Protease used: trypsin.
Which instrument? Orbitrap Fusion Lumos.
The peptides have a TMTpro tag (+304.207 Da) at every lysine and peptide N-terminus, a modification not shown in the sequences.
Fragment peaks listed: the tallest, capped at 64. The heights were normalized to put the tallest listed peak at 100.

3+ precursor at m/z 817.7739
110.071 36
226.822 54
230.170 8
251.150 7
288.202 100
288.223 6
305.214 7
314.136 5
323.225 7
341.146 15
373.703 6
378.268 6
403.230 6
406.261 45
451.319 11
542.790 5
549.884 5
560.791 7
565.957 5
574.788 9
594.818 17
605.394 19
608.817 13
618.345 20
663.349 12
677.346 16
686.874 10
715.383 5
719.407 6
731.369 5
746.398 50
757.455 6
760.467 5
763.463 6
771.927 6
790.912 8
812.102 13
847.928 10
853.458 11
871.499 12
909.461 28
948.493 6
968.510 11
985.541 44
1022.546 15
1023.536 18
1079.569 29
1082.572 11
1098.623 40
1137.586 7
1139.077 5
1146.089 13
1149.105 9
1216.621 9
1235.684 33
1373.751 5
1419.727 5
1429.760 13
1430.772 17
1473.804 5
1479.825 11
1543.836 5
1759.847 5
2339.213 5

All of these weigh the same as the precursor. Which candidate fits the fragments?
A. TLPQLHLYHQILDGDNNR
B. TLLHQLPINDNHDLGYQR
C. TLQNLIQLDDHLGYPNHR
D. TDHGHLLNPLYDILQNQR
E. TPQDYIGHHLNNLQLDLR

E. Matching b and y ions: 2 for A, 2 for B, 2 for C, 3 for D and 25 for E.

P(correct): 99%
Marked peaks:
- 110.071: immonium H
- 251.150: int(HL)
- 288.202: y2
- 305.214: cleaved tag
- 341.146: int(PQD)
- 378.268: a1
- 403.230: y3
- 406.261: b1
- 608.817: b8^2+
- 618.345: y10^2+
- 677.346: b9^2+
- 686.874: y11^2+
- 715.383: y12^2+
- 746.398: b4
- 757.455: y6
- 771.927: y13^2+
- 790.912: b11^2+
- 812.102: parent-NH3^3+
- 847.928: b12^2+
- 853.458: y14^2+
- 871.499: y7
- 909.461: b5
- 968.510: b14^2+
- 985.541: y8
- 1022.546: b6
- 1023.536: y17^2+
- 1079.569: b7
- 1098.623: y9
- 1216.621: b8
- 1235.684: y10
- 1429.760: y12
- 1430.772: y12 13C